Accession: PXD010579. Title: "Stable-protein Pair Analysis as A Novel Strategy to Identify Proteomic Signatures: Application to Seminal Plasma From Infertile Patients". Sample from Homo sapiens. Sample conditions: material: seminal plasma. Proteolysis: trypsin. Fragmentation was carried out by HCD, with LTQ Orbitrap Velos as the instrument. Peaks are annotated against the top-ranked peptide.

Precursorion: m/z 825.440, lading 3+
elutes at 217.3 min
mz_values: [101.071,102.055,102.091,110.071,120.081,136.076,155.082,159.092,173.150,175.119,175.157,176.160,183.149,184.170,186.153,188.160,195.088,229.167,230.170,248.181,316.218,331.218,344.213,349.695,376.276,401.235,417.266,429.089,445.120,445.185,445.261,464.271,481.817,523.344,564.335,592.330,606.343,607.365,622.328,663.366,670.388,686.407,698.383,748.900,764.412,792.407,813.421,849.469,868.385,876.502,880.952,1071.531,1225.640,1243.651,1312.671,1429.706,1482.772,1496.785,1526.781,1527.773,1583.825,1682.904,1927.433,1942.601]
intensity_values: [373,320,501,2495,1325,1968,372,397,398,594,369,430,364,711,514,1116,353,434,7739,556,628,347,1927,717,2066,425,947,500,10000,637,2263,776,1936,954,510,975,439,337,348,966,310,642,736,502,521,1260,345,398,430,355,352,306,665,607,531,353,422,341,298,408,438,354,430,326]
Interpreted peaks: nothing assigned
Potential peptides: none found
Observed mass: 2473.298 Da